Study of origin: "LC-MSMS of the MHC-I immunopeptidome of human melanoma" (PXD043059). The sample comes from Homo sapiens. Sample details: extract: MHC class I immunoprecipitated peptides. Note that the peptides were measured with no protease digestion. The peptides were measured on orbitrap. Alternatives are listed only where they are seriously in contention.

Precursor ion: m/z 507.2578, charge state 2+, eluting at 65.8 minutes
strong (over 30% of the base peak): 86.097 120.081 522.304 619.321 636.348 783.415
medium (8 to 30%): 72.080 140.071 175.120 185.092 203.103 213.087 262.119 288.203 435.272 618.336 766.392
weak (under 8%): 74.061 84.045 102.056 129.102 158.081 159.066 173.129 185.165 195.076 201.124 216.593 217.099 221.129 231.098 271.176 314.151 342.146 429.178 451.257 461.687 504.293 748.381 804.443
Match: ETFNSFLR [confident, 99%]
Calculated mass: 1012.4978 Da | Mass error: +3.2 ppm | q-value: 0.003 | Protein match: Sorting nexin-17 (SNX17, Q15036) | Protein's organism: Homo sapiens | Measured neutral mass: 1012.501 Da
Annotated peaks: imm(T) = 74.061, imm(E-H2O) = 84.045, imm(L/I) = 86.097, a(1) = 102.056, imm(F) = 120.081, y(1) = 175.120, a(2) = 203.103, b(2)-H2O = 213.087, b(2) = 231.098, int FN = 262.119, y(2)-NH3 = 271.176, y(2) = 288.203, y(3) = 435.272, y(4)-H2O = 504.293, y(4) = 522.304, y(5)-H2O = 618.336, y(5)-NH3 = 619.321, y(5) = 636.348, y(6)-NH3 = 766.392, y(6) = 783.415